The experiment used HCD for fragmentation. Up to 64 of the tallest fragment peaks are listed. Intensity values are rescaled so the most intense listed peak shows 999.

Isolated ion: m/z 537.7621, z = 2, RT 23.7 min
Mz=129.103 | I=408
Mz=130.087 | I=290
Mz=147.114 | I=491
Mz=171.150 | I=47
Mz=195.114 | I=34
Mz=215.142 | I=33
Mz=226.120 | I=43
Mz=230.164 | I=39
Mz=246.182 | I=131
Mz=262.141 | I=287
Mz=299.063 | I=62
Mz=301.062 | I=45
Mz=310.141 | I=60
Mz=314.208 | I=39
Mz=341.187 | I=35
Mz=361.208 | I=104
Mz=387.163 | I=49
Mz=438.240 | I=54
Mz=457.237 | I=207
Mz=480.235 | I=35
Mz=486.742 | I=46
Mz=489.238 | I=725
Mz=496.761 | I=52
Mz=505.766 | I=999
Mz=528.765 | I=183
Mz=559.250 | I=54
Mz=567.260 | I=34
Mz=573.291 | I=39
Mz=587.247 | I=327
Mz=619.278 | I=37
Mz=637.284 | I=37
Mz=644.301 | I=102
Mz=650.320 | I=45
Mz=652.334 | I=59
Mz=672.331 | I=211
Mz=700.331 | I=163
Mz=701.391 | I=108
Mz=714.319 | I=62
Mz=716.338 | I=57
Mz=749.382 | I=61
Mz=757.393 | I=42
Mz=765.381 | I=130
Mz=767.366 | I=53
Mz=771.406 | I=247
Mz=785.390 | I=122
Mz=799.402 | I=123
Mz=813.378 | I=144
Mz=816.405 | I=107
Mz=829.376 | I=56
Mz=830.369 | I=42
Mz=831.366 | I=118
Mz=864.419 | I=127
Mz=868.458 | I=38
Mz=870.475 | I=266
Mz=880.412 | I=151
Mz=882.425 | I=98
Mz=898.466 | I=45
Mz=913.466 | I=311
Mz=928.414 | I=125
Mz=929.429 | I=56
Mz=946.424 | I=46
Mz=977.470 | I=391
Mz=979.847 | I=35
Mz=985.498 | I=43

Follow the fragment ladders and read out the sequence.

Taking the precursor at m/z 537.7621 with its charge of 2+, we get a neutral mass of 1073.510 Da.

y series (read from the C-terminus; start 19.018, water plus a proton):
y1 147.114: +128.096 = K
y2 262.141: +115.027 = D
y3 361.208: +99.067 = V
y5 637.284: +276.076 = tentatively E + M(+15.99), order unknown
y6 765.381: +128.097 = K
y7 880.412: +115.031 = D
y8 977.470: +97.058 = P
Spacing between the final y ion and MH+: 97.05 = P

b ladder (N-terminus first), start = proton (1.007):
b2 195.114: +194.107 = maybe P + P
b3 310.141: +115.027 = D
b4 438.240: +128.099 = K
b6 714.319: +276.079 = tentatively E + M(+15.99), order unknown
b7 813.378: +99.059 = V
b8 928.414: +115.036 = D
Taking water and the last b ion from MH+ leaves 128.09 = K

Together the steps give PPDK<gap 276.079>VDK, with each open stretch written as its mass.

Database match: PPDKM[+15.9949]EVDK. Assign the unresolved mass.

276.079 Da is M[+15.9949]E, whose residues add up to 276.078.
Peptide mass: 1073.506 Da (calculated).

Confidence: very high, 99%
Peaks accounted for: 129.103 -> y1-H2O, 130.087 -> y1-NH3, 147.114 -> y1, 195.114 -> b2, 262.141 -> y2, 310.141 -> b3, 361.208 -> y3, 438.240 -> b4, 457.237 -> y8-CH4SO++, 480.235 -> y8-H2O++, 489.238 -> y8++, 505.766 -> parent-CH4SO++, 528.765 -> parent-H2O++, 567.260 -> b5-H2O, 573.291 -> y5-CH4SO, 619.278 -> y5-H2O, 637.284 -> y5, 650.320 -> b6-CH4SO, 701.391 -> y6-CH4SO, 714.319 -> b6, 749.382 -> b7-CH4SO, 765.381 -> y6, 785.390 -> a7, 813.378 -> b7, 864.419 -> b8-CH4SO, 880.412 -> y7, 913.466 -> y8-CH4SO, 928.414 -> b8, 977.470 -> y8